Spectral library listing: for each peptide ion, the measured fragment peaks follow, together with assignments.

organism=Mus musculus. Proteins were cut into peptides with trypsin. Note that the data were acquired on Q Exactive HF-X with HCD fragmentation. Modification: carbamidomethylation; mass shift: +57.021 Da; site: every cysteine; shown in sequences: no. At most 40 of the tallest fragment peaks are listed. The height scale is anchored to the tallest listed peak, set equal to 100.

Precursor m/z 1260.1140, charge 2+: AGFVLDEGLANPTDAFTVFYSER
120.081 13 F immonium
175.119 10 y1
276.134 28 b3
303.927 33
304.164 7 y2
347.209 10 a4
375.204 24 b4
391.194 18 y3
426.080 6
443.269 9
460.290 9 a5
488.286 10 b5
554.256 24 y4
585.295 9 b6-H2O
603.317 7 b6
701.326 55 y5
713.338 6
714.343 14 b7-H2O
732.354 7 b7
761.376 6
771.367 10 b8-H2O
789.375 15 b8
800.393 13 y6
832.429 7
884.449 14 b9-H2O
901.443 25 y7
902.454 25 b9
955.489 11 b10-H2O
973.493 17 b10
1048.517 10 y8
1049.501 9
1087.538 7 b11
1119.538 17 y9
1234.574 12 y10
1432.310 7
1432.677 100 y12
1434.665 16
1546.732 40 y13
1617.747 30 y14
1788.854 9
Match probability: 99%

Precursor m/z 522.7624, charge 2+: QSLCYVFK
101.072 12 a1
110.072 26
120.081 49 F immonium
129.102 40 y1-H2O
130.087 16 y1-NH3
136.076 31 Y immonium
141.102 8
147.113 26 y1
173.129 31
175.087 13
175.119 11
181.098 7
185.165 10
201.124 19
235.108 100
240.134 8
257.162 12
258.144 24
263.103 15
275.172 13
294.181 15 y2
346.139 7
416.178 8
488.258 10
513.757 16 parent-H2O²⁺
551.249 7
551.754 13
556.321 8 y4
693.287 12
716.345 10 y5
743.385 9
744.390 12
751.438 11
752.438 12
785.458 7
827.328 7
828.359 6
830.334 9
831.326 9
855.464 8
Match probability: 99%

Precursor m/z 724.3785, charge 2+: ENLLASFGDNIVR
102.056 10 a1
110.072 16
120.081 28 F immonium
129.102 33
136.076 40
143.118 12
175.120 25 y1
185.165 21 IV-CO internal
203.121 16
213.160 22 IV internal
226.083 22 b2-H2O
228.134 11 NL internal
231.116 15
244.093 77 b2
249.160 19
303.930 20
311.171 20
339.167 38 b3-H2O
357.177 61 b3
360.158 13
432.201 30
452.252 11 b4-H2O
501.318 18 y4
531.271 11
616.343 14 y5
640.377 18
668.885 35
673.364 34 y6
701.376 21
820.433 32 y7
829.439 21
853.426 24
856.486 26
907.465 87 y8
952.523 11
978.503 100 y9
988.465 10
1091.585 40 y10
1135.537 12
1136.545 13
Match probability: 99%

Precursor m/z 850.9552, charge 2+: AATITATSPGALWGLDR
101.072 10
110.072 13
120.081 24
129.103 19
136.076 34
147.113 12
173.130 14
175.120 25 y1
187.145 10 TI-CO internal
201.124 11
215.139 12 TI internal
226.119 27 b3-H2O
244.130 32 b3
257.124 10
311.208 13
327.167 9
339.204 18 b4-H2O
380.194 13
398.201 11
440.252 14 b5-H2O
460.254 13 y4
493.276 11
511.292 12 b6-H2O
619.281 11
646.329 9 y5
689.397 9
699.368 9 b8-H2O
782.340 18
789.415 8
832.422 10
833.402 13
984.529 100 y9
988.502 9
995.454 13
1005.491 8
1071.561 43 y10
1087.575 10
1172.612 54 y11
1243.646 35 y12
1344.696 40 y13
Match probability: 99%